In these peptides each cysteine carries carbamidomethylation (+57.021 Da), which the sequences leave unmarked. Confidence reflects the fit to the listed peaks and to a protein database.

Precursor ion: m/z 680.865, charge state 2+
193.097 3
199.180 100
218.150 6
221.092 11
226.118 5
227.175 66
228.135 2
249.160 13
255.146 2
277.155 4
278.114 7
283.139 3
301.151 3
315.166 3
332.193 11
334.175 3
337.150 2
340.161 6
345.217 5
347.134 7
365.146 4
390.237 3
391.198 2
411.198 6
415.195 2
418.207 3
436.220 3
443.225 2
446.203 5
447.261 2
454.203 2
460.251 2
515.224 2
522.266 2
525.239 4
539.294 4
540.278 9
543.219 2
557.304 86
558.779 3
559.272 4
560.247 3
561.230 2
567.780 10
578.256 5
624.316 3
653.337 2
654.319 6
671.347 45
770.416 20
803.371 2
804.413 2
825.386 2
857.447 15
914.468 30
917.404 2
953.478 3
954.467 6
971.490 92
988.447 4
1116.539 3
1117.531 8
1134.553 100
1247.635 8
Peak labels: 1134.55 -> y11, 199.18 -> a2, 971.49 -> y10, 557.30 -> y5, 227.18 -> b2, 671.35 -> y6, 914.47 -> y9, 770.42 -> y7, 857.45 -> y8, 249.16 -> LY-CO internal, 332.19 -> y3, 221.09 -> YG internal, 567.78 -> y11++, 540.28 -> y5-NH3, 1247.64 -> y12, 1117.53 -> y11-NH3, 278.11 -> YGG internal, 411.20 -> PQNA internal, 218.15 -> y2, 340.16 -> NPQ internal, 654.32 -> y6-NH3, 954.47 -> y10-NH3, 226.12 -> PQ internal, 365.15 -> YGGS internal, 277.16 -> LY internal, 559.27 -> y11-NH3++, 1116.54 -> y11-H2O, 390.24 -> b3, 558.78 -> y11-H2O++, 334.18 -> LYG internal, 301.15 -> SVN internal, 193.10 -> YG-CO internal, 624.32 -> y12++, 953.48 -> y10-H2O, 315.17 -> y3-NH3, 283.14 -> SVN-H2O internal, 447.26 -> b4, 443.23 -> y4-NH3, 460.25 -> y4, 391.20 -> LYGG internal, 454.20 -> NPQN internal
Leading candidate: ILYGGSVNPQNAK (prob. 99%)
Chemical formula: C60H97N17O19
Calculated monoisotopic mass: 1359.7147 Da
Share of listed intensity explained: 91%
Bond coverage: 11 of 12
Protein match: Triosephosphate isomerase (tpiA, O66686)
Organism: Aquifex aeolicus
Neutral mass: 1359.715 Da

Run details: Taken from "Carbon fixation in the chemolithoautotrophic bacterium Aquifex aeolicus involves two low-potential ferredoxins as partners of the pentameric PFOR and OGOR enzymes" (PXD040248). The sample was sourced from Aquifex aeolicus. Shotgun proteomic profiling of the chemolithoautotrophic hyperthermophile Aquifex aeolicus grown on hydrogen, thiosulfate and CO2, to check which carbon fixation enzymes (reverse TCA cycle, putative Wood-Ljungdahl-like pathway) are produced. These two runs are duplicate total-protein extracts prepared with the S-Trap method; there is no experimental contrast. Sample conditions: strain: VF5; material: cells; medium: SME mineral medium with H2/CO2 and thiosulfate; time: late exponential phase; extract: soluble fraction. Digestion enzyme: trypsin. The peptide ions were fragmented by HCD; the mass spectrometer was Q Exactive.